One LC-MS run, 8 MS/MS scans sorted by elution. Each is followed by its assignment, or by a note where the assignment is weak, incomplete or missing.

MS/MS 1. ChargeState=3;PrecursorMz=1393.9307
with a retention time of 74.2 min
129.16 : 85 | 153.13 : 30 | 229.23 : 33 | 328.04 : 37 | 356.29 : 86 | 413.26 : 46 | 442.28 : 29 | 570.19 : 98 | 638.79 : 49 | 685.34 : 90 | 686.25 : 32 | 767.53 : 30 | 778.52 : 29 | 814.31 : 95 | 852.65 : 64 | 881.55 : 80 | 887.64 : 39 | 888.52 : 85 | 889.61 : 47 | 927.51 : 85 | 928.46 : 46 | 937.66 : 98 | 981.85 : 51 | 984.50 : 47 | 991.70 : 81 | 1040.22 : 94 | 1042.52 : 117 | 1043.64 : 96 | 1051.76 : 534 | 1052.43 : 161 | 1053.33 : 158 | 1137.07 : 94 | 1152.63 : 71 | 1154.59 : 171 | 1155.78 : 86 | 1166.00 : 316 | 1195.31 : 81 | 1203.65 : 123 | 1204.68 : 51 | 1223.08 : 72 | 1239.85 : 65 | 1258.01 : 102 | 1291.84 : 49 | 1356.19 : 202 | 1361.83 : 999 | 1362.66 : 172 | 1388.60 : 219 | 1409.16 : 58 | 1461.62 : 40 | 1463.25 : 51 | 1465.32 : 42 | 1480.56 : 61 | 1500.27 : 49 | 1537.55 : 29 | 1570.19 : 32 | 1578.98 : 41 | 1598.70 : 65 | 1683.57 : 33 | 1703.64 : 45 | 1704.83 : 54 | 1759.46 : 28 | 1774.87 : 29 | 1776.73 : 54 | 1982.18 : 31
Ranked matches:
- VGAKGPQQDSDS[Phospho]DDGEALGGNPMVAGFQDDVDIEDQTHGK (70%)
- VGAKGPQQDS[Phospho]DSDDGEALGGNPMVAGFQDDVDIEDQTHGK (25%)
The peaks do not settle the modification site.
Peak labels under the best match:
442.28  y4
570.19  y5
685.34  y6
814.31  y7
927.51  y8
1042.52  y9
1703.64  y15
852.65  y15(2+)
1774.87  y16
937.66  y17(2+)
1051.76  y19(2+)
1137.07  y21(2+)
1166.00  y22(2+)
1258.01  y24(2+)
356.29  b4
413.26  b5
881.55  b9
1480.56  b14
1537.55  b15
1040.22  b21(2+)
1203.65  b24(2+)
1500.27  y29-98(2+)
1152.63  b12-98
1356.19  b28-98(2+)
129.16  a2 or y1-18
686.25  y6 13C
928.46  y8 13C
1043.64  y9 13C
1704.83  y15 13C

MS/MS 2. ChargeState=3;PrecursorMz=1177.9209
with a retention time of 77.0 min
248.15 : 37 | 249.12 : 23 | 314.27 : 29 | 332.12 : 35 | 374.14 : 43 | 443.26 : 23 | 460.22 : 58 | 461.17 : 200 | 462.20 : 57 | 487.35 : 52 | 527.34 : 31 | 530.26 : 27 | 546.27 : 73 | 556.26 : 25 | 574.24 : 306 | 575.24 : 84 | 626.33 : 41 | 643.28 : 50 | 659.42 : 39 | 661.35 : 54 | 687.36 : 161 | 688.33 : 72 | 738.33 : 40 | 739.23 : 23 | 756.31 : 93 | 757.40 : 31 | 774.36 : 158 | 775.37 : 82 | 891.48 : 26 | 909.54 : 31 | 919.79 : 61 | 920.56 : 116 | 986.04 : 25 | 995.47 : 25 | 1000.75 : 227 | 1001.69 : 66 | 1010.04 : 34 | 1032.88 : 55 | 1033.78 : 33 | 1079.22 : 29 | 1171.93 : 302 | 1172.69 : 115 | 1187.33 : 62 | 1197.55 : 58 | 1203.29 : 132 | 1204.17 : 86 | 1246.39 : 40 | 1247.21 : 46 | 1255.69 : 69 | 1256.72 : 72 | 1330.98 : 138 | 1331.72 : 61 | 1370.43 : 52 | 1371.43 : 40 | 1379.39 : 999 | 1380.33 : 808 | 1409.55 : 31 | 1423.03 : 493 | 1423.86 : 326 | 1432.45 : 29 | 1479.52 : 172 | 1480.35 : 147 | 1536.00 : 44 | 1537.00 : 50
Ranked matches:
- SPFEIISPPASPPEMTGQRVPSAPGQESPVPDTK selected as M+1 (85%)
Theoretical neutral mass: 3529.7399 Da
Peak labels:
248.15  y2
460.22  y4
1409.55  y14
1203.29  y23(2+)
1330.98  y26(2+)
1379.39  y27(2+)
1423.03  y28(2+)
1479.52  y29(2+)
332.12  b3
461.17  b4
574.24  b5
687.36  b6
774.36  b7
556.26  b5-18
756.31  b7-18
546.27  a5
1171.93  parent-18(3+)
462.20  b4 13C
575.24  b5 13C
688.33  b6 13C
757.40  b7-18 13C
775.37  b7 13C

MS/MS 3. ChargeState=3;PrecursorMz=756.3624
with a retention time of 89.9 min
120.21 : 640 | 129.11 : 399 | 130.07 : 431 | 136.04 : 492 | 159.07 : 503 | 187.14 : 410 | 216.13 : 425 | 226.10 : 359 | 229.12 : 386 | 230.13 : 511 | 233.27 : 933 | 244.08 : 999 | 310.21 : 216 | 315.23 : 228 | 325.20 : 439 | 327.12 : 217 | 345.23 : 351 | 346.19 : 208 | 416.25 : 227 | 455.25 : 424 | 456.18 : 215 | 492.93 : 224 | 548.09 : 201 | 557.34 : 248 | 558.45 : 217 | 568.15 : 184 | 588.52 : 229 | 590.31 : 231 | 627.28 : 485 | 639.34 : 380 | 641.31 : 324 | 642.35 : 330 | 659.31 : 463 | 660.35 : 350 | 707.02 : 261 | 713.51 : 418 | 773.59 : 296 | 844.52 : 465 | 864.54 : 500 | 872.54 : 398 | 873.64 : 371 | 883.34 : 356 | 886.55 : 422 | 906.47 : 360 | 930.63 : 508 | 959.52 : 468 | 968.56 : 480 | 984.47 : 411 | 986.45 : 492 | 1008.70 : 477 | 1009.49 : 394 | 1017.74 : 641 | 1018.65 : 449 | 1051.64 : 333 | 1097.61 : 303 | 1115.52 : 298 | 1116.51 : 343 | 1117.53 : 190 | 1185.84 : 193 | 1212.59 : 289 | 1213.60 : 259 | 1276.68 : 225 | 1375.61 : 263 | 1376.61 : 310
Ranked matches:
- GWTQWYDLTEDGTRPQVIT selected as M+1 (80%)
Peak labels:
120.21  y1
233.27  y2
557.34  y5
713.51  y6
986.45  y9
1115.52  y10
244.08  b2
345.23  b3
659.31  b5
1017.74  b17(2+)
327.12  b3-18
455.25  b4-18
216.13  a2
136.04  imm(Y)
159.07  imm(W)

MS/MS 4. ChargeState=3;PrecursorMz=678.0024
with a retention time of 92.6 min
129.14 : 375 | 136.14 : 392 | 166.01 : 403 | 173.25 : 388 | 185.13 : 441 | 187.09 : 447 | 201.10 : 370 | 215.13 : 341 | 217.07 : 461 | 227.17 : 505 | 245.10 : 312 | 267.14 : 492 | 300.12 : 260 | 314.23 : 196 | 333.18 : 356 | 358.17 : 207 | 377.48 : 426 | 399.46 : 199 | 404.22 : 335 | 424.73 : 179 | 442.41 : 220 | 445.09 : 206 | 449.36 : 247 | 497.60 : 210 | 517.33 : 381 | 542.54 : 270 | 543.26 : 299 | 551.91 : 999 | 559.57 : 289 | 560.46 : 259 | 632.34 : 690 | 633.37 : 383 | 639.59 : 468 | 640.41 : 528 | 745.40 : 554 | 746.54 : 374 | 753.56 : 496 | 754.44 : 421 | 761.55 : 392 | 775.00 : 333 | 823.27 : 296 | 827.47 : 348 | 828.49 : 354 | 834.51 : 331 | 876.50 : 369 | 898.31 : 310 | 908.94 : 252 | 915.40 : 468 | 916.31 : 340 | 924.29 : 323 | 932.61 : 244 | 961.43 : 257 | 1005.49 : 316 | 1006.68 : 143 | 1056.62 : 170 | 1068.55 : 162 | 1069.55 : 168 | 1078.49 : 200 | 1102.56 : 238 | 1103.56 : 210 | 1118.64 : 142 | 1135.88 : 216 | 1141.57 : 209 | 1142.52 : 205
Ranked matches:
- ALKDNHSDIVNAIMELTM[Oxidation] selected as M+1 (95%)
Theoretical neutral mass: 2029.9813 Da
Peak labels:
166.01  y1
267.14  y2
640.41  y5
753.56  y6
745.40  y13(2+)
924.29  y16(2+)
185.13  b2
542.54  b5
497.60  b9(2+)

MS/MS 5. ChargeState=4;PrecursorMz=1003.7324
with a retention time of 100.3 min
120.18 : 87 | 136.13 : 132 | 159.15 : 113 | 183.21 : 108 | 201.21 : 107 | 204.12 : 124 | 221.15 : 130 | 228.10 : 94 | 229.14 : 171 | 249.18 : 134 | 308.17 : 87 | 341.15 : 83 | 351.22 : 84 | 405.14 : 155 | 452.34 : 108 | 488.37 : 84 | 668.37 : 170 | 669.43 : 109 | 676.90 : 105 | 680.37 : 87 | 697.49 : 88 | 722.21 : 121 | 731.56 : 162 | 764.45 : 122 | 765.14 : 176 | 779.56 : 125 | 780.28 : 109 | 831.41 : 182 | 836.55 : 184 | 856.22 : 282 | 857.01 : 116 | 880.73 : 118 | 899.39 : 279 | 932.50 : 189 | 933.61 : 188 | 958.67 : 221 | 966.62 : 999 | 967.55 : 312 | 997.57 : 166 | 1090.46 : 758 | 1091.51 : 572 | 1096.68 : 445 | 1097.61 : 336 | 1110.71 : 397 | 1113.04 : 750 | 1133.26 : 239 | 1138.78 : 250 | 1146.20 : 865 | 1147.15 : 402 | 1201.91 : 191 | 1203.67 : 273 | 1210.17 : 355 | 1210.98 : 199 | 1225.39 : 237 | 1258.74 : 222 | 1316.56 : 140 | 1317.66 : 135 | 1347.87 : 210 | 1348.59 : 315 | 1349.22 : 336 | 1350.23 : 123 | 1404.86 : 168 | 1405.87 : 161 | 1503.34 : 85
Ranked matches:
- GHITGLTGVMEFREDSSNPYVQFEILGTTYSETFGK selected as M+1 (80%)
Peak labels:
204.12  y2
351.22  y3
452.34  y4
668.37  y6
831.41  y7
932.50  y8
1090.46  y10
1203.67  y11
308.17  b3
680.37  b7
836.55  b9
765.14  b14(2+)
966.62  b18(2+)
731.56  b20(3+)
1146.20  b21(2+)
1210.17  b22(2+)
856.22  b23(3+)
1348.59  b24(2+)
899.39  b24(3+)
1404.86  b25(2+)
1096.68  b20(2+) or b11
1201.91  y32(3+) or b22-17(2+)
120.18  imm(F)
136.13  imm(Y)
1091.51  y10 13C

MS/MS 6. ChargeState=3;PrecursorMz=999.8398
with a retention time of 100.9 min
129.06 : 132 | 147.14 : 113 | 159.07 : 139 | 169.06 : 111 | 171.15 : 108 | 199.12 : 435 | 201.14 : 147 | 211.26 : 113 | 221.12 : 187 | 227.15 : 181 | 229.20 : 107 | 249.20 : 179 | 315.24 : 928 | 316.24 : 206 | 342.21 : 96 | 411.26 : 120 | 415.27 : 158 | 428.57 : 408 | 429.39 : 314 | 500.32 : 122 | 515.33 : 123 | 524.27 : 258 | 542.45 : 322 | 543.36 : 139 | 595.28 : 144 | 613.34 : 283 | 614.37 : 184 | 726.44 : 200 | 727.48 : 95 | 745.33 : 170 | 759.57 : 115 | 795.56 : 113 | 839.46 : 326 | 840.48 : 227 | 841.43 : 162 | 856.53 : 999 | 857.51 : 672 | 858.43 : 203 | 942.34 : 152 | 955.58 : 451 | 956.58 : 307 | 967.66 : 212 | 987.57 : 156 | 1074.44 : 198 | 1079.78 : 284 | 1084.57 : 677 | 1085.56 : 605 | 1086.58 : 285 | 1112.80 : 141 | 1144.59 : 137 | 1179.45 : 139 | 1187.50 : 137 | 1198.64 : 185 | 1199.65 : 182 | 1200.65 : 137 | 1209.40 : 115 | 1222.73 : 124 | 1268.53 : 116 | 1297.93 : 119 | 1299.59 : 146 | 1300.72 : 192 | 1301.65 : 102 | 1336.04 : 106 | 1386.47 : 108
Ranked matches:
- LIPTPGFLPASDSQGSETNPMPPFSIPAK selected as M+1 (85%)
- LIPTPGFLPASDSQGSETN[Deamidated]PMPPFSIPAK (10%)
Deamidation and a 13C precursor both add about 1 Da.
Theoretical neutral mass: 2995.5001 Da
Peak labels under the best match:
147.14  y1
315.24  y3
515.33  y5
759.57  y7
856.53  y8
987.57  y9
1084.57  y10
1198.64  y11
1299.59  y12
1079.78  y21(2+)
227.15  b2
726.44  b7
839.46  b8
129.06  y1-18
201.14  y2-17
411.26  y4-17
199.12  a2
727.48  b7 13C
840.48  b8 13C
857.51  y8 13C

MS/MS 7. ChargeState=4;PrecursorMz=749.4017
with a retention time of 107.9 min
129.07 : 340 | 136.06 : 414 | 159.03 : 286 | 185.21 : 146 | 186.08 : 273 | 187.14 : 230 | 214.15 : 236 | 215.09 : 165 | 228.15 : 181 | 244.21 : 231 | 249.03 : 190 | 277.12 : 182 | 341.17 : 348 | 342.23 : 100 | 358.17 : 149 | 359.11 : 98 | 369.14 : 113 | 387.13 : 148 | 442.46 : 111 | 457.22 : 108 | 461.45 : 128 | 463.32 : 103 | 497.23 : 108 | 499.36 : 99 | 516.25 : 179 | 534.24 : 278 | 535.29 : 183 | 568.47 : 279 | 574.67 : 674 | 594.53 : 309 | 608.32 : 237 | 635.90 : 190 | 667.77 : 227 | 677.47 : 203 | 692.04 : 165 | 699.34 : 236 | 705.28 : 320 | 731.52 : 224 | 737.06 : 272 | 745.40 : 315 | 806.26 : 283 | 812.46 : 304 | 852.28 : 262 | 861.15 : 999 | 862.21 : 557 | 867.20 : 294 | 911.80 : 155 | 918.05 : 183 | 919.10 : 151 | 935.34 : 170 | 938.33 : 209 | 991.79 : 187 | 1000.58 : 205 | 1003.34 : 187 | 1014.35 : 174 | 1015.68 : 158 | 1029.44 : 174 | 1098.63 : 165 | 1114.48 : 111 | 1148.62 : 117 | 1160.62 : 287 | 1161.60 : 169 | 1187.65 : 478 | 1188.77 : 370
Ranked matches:
- LYWLQVDNQLPGTMFPVVFHPVAPPK selected as M+1 (98%)
Theoretical neutral mass: 2992.5673 Da
Peak labels:
244.21  y2
341.17  y3
608.32  y6
745.40  y7
1187.65  y11
594.53  y11(2+)
812.46  y15(2+)
861.15  y16(2+)
574.67  y16(3+)
277.12  b2
463.32  b3
1160.62  b9
129.07  y1-18
136.06  imm(Y)
159.03  imm(W)
1161.60  b9 13C
1188.77  y11 13C

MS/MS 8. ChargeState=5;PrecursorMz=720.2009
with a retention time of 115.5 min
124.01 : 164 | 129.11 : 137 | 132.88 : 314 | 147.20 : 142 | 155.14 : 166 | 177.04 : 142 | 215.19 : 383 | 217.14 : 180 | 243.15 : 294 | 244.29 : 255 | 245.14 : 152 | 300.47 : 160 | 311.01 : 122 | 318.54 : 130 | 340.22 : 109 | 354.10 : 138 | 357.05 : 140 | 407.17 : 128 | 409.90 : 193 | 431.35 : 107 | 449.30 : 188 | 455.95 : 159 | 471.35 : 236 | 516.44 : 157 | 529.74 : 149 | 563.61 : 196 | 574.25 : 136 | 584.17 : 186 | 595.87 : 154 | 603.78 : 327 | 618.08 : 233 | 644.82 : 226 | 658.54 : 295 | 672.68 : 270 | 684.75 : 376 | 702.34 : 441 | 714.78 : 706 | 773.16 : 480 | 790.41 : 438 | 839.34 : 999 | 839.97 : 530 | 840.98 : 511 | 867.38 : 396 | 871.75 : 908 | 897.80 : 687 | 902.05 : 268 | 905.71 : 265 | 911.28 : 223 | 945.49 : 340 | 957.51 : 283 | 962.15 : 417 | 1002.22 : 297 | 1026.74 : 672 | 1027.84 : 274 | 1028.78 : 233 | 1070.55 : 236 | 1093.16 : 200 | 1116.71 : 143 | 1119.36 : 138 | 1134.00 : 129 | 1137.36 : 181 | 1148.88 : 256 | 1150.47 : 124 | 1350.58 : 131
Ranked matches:
- LENNMRGVVLRVVTVLEEPFVMVSENVLGKPK selected as M+1 (90%)
Theoretical neutral mass: 3594.9630 Da
Peak labels:
147.20  y1
1070.55  y10
773.16  y14(2+)
902.05  y16(2+)
672.68  y18(3+)
243.15  b2
357.05  b3
471.35  b4
897.80  b16(2+)
962.15  b17(2+)
1026.74  b18(2+)
684.75  b18(3+)
129.11  y1-18
340.22  b3-17
584.17  b5-18
574.25  a5
215.19  a2 or y4(2+)
1148.88  b20(2+) or y21-18(2+)

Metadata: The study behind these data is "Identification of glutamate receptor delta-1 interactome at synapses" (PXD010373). Organism of origin: Mus musculus. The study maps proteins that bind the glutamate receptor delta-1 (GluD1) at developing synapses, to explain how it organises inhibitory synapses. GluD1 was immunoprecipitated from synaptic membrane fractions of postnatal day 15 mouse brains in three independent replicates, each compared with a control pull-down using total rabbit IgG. Sample details: strain: Swiss; material: brain synaptic membrane fraction; time: postnatal day 15; extract: immunoprecipitation, on-bead tryptic digest. Proteins were cut into peptides with trypsin. Instrument and fragmentation method: Orbitrap Fusion Lumos, HCD. MS2 resolution: low (0.5 m/z tolerance).